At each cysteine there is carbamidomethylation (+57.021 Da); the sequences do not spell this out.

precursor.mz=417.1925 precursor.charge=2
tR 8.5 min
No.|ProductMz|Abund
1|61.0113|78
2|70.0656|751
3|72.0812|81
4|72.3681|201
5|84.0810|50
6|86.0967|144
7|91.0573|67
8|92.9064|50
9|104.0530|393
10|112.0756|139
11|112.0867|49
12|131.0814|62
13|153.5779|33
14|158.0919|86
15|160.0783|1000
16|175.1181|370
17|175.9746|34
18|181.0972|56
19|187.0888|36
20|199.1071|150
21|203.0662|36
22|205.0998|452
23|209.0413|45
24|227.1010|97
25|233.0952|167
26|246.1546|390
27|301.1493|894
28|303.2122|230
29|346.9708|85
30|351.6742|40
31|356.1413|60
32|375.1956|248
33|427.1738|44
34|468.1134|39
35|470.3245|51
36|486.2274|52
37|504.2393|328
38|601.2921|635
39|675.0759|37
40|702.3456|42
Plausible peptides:
- MTPEEAR	99%
Calculated mass: 832.3749 Da
Mass error: -5.3 ppm
Protein: Uncharacterized protein (NITMOv2_1981, A0A0K2GBS0)
Taxon: Nitrospira moscoviensis
Neutral mass: 832.370 Da
Stretches of unproven order: none
Annotation:
m/z 70.07: imm. P
m/z 104.05: imm. M
m/z 112.09: imm. R-NH3
m/z 158.09: y1-NH3
m/z 175.12: y1
m/z 181.10: TP-H2O internal
m/z 199.11: TP internal
m/z 205.10: a2
m/z 227.10: PE internal
m/z 233.10: b2
m/z 246.15: y2
m/z 301.15: y5 2+
m/z 351.67: y6 2+
m/z 356.14: PEE internal
m/z 375.20: y3
m/z 486.23: y4-H2O
m/z 504.24: y4
m/z 601.29: y5
m/z 702.35: y6

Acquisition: The sample was obtained from Nitrospira moscoviensis. The sample: run type: fraction series; strain: M-1; genome: NZ_CP011801.1; material: cells; medium: NOB mineral salts medium with nitrite; setting: membrane bioreactor, steady state; extract: soluble protein fraction, high pH reversed-phase fractionated; fraction: high pH fraction 8. The digestion used trypsin. Note that the instrument was Q Exactive.